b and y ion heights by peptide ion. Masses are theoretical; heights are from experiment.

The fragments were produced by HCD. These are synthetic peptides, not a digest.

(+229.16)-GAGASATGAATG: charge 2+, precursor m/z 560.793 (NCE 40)
<pre>
177.087  44 y2+
358.229  12 b2+
415.250  17 b3+
486.287  75 b4+
573.319  100 b5+
644.357  69 b6+
745.404  33 b7+
802.426  83 b8+
873.463  42 b9+
944.500  10 b10+
</pre>

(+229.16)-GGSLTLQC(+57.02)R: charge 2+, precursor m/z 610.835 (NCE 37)
<pre>
175.119  53 y1+
287.192  11 b1+
335.150  13 y2+
344.213  6 b2+
431.245  26 b3+
463.208  7 y3+
544.329  44 b4+
576.292  9 y4+
645.377  100 b5+
677.340  14 y5+
758.461  53 b6+
790.424  9 y6+
877.456  8 y7+
886.520  41 b7+
934.477  15 y8+
</pre>

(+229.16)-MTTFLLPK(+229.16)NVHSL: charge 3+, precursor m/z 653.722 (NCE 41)
<pre>
110.071  86 imm(H)
132.102  3 y1+
219.134  6 y2+
356.193  18 y3+
361.211  18 b1+
462.258  13 b2+
512.311  3 y7++
563.306  51 b3+
695.930  16 b8++
710.374  100 b4+
752.952  51 b9++
802.486  7 b10++
823.459  71 b5+
926.562  2 y6+
936.543  22 b6+
1023.615  14 y7+
1136.699  2 y8+
</pre>

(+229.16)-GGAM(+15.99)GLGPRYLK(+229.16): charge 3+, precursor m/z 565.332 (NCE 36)
<pre>
287.192  15 b1+
326.715  2 y3++
344.213  12 b2+
376.276  97 y1+
415.250  33 b3+
453.292  22 y5++
481.803  26 y6++
489.360  83 y2+
521.787  8 b9++
538.345  30 y7++
562.286  10 b4+
566.856  82 y8++
603.319  2 b10++
619.307  47 b5+
652.423  100 y3+
704.403  16 y11++
732.391  20 b6+
789.413  21 b7+
1132.704  2 y8+
</pre>

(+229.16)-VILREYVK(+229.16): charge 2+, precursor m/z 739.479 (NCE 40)
<pre>
329.239  65 b1+
376.276  100 y1+
442.323  60 b2+
475.344  19 y2+
502.311  10 b6++
555.407  23 b3+
575.363  7 y7++
638.407  21 y3+
711.508  13 b4+
767.450  28 y4+
840.550  11 b5+
1003.614  10 b6+
1036.635  8 y6+
1102.682  20 b7+
1149.719  14 y7+
</pre>

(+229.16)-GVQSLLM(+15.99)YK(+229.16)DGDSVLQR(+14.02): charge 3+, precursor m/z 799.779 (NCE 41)
<pre>
189.135  100 y1+
287.192  47 b1+
317.193  9 y2+
386.260  50 b2+
430.277  16 y3+
514.319  51 b3+
529.346  10 y4+
601.351  82 b4+
616.378  99 y5+
630.859  9 y9++
712.391  12 y10++
714.435  71 b5+
731.405  6 y6+
788.426  79 y7+
805.455  4 b10++
827.519  42 b6+
934.995  4 b13++
974.554  9 b7+
1260.711  5 y9+
1423.774  6 y10+
</pre>

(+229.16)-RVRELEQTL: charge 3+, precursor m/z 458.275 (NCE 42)
<pre>
132.102  37 y1+
193.639  5 b1++
233.150  16 y2+
321.224  31 b3++
385.745  23 b4++
442.287  20 b5++
506.809  100 b6++
570.838  20 b7++
1012.610  2 b6+
</pre>

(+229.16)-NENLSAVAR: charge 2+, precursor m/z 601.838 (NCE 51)
<pre>
175.119  91 y1+
246.156  14 y2+
344.213  43 b1+
345.224  7 y3+
416.262  8 y4+
473.256  56 b2+
503.294  9 y5+
587.299  100 b3+
616.378  5 y6+
700.383  29 b4+
730.421  5 y7+
787.415  27 b5+
858.452  4 b6+
859.463  3 y8+
</pre>

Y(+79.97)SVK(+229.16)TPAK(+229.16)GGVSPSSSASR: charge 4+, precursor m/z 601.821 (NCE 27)
<pre>
331.069  5 b2+
346.172  23 y7++
389.688  13 y8++
394.201  12 b4++
444.725  19 b5++
506.281  35 y14+++
507.252  4 y5+
509.949  3 b10+++
539.963  7 y15+++
542.972  8 b11+++
571.983  9 b12+++
594.284  6 y6+
659.049  15 y16+++
674.873  5 y12++
691.337  23 y7+
692.072  4 y17+++
710.391  3 y13++
758.918  100 y14++
764.420  6 b10++
778.369  10 y8+
809.442  16 y15++
813.955  16 b11++
857.471  7 b12++
991.480  3 y11+
</pre>

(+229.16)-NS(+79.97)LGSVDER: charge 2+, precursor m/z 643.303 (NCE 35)
<pre>
175.119  18 y1+
304.162  100 y2+
344.213  9 b1+
419.188  2 y3+
511.211  3 b2+
518.257  1 y4+
605.289  2 y5+
662.310  4 y6+
681.317  2 b4+
775.394  7 y7+
982.444  8 b7+
</pre>

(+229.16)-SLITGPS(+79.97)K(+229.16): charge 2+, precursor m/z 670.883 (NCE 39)
<pre>
317.202  70 b1+
376.276  55 y1+
430.286  100 b2+
543.370  75 b3+
644.418  40 b4+
701.440  38 b5+
</pre>

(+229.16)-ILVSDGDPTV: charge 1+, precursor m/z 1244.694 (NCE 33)
<pre>
219.134  1 y2+
316.187  10 y3+
343.254  43 b1+
456.338  60 b2+
555.407  48 b3+
642.439  14 b4+
690.294  1 y7+
757.466  47 b5+
814.487  8 b6+
929.514  100 b7+
1026.567  2 b8+
1127.615  8 b9+
</pre>